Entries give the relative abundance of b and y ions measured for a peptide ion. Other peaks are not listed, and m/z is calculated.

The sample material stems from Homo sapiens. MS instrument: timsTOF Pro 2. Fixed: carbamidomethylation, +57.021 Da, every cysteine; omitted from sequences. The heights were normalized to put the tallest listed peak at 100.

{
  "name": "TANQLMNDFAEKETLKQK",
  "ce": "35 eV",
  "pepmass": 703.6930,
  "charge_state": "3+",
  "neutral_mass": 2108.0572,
  "data": [[287.135, 46, "b3"], [403.266, 29, "y3"], [415.194, 28, "b4"], [516.350, 4, "y4"], [528.278, 30, "b5"], [617.398, 29, "y5"], [659.318, 22, "b6"], [668.859, 24, "y11^2"], [725.880, 51, "y12^2"], [746.441, 41, "y6"], [791.401, 36, "y13^2"], [847.943, 53, "y14^2"], [874.536, 32, "y7"], [888.388, 26, "b8"], [911.972, 33, "y15^2"], [968.993, 100, "y16^2"], [1003.578, 24, "y8"], [1004.512, 35, "y17^2"], [1221.684, 25, "y10"], [1336.711, 16, "y11"], [1450.754, 28, "y12"], [1581.794, 38, "y13"]]
}

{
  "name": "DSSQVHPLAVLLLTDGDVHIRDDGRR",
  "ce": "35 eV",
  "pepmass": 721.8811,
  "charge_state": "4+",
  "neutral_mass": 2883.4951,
  "data": [[517.225, 68, "b5"], [618.295, 73, "y5"], [619.821, 79, "y10^2"], [630.851, 100, "b12^2"], [648.332, 81, "y11^2"], [687.393, 79, "b13^2"], [705.845, 10, "y12^2"], [737.917, 59, "b14^2"], [756.369, 72, "y13^2"], [812.911, 78, "y14^2"], [869.453, 80, "y15^2"], [1034.526, 50, "b10"], [1147.611, 40, "b11"], [1260.695, 36, "b12"]]
}

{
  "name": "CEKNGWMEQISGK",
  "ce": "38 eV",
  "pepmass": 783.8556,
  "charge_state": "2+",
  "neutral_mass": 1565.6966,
  "data": [[290.081, 100, "b2"], [775.319, 83, "b6"], [1035.493, 44, "y9"], [1149.536, 55, "y10"], [1276.545, 88, "b10"]]
}

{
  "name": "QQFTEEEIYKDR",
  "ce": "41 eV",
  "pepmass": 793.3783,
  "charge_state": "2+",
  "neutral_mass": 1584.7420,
  "data": [[257.124, 53, "b2"], [290.146, 59, "y2"], [404.193, 70, "b3"], [418.241, 55, "y3"], [505.241, 45, "b4"], [581.304, 62, "y4"], [634.283, 43, "b5"], [694.388, 100, "y5"], [823.431, 32, "y6"], [892.368, 44, "b7"], [952.473, 47, "y7"], [1005.452, 62, "b8"], [1081.516, 63, "y8"], [1182.564, 49, "y9"], [1329.632, 52, "y10"], [1411.638, 35, "b11"], [1457.691, 48, "y11"]]
}

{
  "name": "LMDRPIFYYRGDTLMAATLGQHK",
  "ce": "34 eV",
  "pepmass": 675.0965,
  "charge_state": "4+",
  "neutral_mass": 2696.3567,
  "data": [[284.172, 59, "y2"], [469.252, 39, "y4"], [478.753, 51, "y9^2"], [516.260, 93, "b4"], [582.336, 55, "y5"], [678.350, 70, "b10^2"], [683.383, 56, "y6"], [726.397, 46, "b6"], [754.421, 100, "y7"], [764.374, 64, "b12^2"], [814.898, 71, "b13^2"], [825.458, 42, "y8"], [871.440, 63, "b14^2"], [873.465, 66, "b7"], [936.960, 69, "b15^2"], [956.498, 30, "y9"], [972.479, 44, "b16^2"], [986.491, 60, "y17^2"], [1007.997, 56, "b17^2"], [1036.528, 36, "b8"], [1058.521, 62, "b18^2"], [1199.592, 30, "b9"], [1207.603, 35, "b21^2"]]
}

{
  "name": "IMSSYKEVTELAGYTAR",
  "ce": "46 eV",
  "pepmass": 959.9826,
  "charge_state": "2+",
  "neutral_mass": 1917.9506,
  "data": [[332.164, 44, "b3"], [419.196, 28, "b4"], [510.267, 21, "y4"], [567.289, 24, "y5"], [582.259, 29, "b5"], [710.354, 12, "b6"], [751.410, 31, "y7"], [839.397, 21, "b7"], [880.452, 32, "y8"], [938.465, 100, "b8"], [981.500, 29, "y9"], [1039.513, 43, "b9"], [1080.568, 28, "y10"], [1209.611, 29, "y11"], [1337.706, 29, "y12"]]
}